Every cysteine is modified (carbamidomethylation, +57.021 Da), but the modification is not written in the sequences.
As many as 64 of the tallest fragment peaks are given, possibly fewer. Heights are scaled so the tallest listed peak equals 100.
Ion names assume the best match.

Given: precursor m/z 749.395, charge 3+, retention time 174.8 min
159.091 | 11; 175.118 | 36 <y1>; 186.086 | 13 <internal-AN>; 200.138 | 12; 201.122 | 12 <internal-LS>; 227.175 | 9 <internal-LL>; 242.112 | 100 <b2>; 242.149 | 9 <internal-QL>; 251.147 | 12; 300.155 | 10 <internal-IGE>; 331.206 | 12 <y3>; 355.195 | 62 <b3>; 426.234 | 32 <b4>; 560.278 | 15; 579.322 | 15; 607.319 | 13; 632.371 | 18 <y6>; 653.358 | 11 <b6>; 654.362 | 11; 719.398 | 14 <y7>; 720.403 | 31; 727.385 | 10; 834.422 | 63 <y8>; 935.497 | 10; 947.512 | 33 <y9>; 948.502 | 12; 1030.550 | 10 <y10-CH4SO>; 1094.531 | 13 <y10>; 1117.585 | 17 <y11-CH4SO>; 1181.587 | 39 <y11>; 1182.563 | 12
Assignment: (+42.01)-AQLANIGELLSM(+15.99)LDSSTLGVR
Match probability: 0.99
PTMs: acetylation on the N-terminus and oxidation on M12; Theoretical neutral mass: 2245.1624 Da; Bond coverage: 12 of 20; Protein: Hamartin (Tsc1, Q9EP53); Residues: 2-22; Taxon: Mus musculus; Measured neutral mass: 2245.163 Da

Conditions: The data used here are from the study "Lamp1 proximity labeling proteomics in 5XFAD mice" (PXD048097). The sample was taken from Mus musculus. The sample: treatment: proximity labeling with Lamp1 bait. Digestion was done with trypsin. Fragmentation was carried out by HCD, with Q Exactive as the instrument.